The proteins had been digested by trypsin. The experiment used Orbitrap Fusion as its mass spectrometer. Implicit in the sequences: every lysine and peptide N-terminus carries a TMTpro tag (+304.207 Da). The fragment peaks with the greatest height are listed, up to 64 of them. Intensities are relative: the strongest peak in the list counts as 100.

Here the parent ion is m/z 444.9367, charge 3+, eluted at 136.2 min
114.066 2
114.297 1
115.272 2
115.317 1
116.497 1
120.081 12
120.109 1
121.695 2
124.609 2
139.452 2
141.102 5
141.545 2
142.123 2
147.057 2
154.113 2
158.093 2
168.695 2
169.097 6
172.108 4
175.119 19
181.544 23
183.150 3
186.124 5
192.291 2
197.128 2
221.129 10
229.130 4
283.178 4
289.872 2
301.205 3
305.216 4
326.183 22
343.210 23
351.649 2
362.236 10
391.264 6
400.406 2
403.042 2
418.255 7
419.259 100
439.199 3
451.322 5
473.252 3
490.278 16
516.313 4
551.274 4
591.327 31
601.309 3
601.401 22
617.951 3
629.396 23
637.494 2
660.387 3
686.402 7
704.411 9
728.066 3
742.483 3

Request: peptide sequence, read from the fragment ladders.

From precursor m/z 444.9367 and charge 3+, the neutral mass comes to 1331.788 Da.

Beginning at water plus a proton (19.018), read the y ions from the C-terminus:
y1 175.119: +156.101 = R
y3 343.210: +168.091 = a gap that may be A + P (this step gives no order)
y4 490.278: +147.068 = F
y5 591.327: +101.049 = T
y6 704.411: +113.084 = L/I
MH+ exceeds the last y ion by 628.38, corresponding to a gap, not read here

b series, reading in from the N-terminus, initial value a proton (1.007):
b1 362.236: +361.229 = G with the terminal +304.21
b2 419.259: +57.023 = G
b3 516.313: +97.054 = P
b4 629.396: +113.083 = L/I
b5 742.483: +113.087 = L/I

Combined: GGPLLTF[gap 168.091]R. These steps give only the mass of each gap. L stands for leucine or isoleucine, which have the same mass.

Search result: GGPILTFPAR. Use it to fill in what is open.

168.091 Da is PA, whose residues add up to 168.090.
Calculated mass 1331.789 Da; observed 1331.788 Da.

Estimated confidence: high, 99%
Peak annotations: {"419.259": "b(2)+", "591.327": "y(5)+", "629.396": "b(4)+", "343.210": "y(3)+", "326.183": "y(3)-NH3+", "601.401": "a(4)+", "175.119": "y(1)+", "490.278": "y(4)+", "120.081": "F immonium", "362.236": "b(1)+", "704.411": "y(6)+", "686.402": "y(6)-H2O+", "391.264": "a(2)+", "169.097": "int(PA)", "141.102": "int(PA-CO)", "172.108": "y(3)++", "229.130": "y(2)-NH3+", "516.313": "b(3)+", "305.216": "cleaved tag", "473.252": "y(4)-NH3+", "742.483": "b(5)+", "158.093": "y(1)-NH3+"}